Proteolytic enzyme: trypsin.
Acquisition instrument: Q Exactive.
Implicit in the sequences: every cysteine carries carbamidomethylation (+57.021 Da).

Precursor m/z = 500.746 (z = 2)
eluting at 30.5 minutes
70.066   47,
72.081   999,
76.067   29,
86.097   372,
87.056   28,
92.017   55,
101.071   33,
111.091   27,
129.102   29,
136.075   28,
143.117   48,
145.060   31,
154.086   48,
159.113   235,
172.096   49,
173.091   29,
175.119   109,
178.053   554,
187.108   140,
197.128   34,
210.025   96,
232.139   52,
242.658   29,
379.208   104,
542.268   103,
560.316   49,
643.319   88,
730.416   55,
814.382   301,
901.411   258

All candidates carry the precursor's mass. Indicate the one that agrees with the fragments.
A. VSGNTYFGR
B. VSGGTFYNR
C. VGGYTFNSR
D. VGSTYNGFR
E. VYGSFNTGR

A, VSGNTYFGR. Matched b and y fragment ions: 8 for A, 4 for B, 2 for C, 3 for D and 3 for E.

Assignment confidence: secure, 99%
Identified fragments:
Imm-V 72.081
Imm-N 87.056
Imm-Y 136.075
int. SG 145.060
a2 159.113
y1 175.119
b2 187.108
y2 232.139
y3 379.208
y4 542.268
y5 643.319
y7 814.382
y8 901.411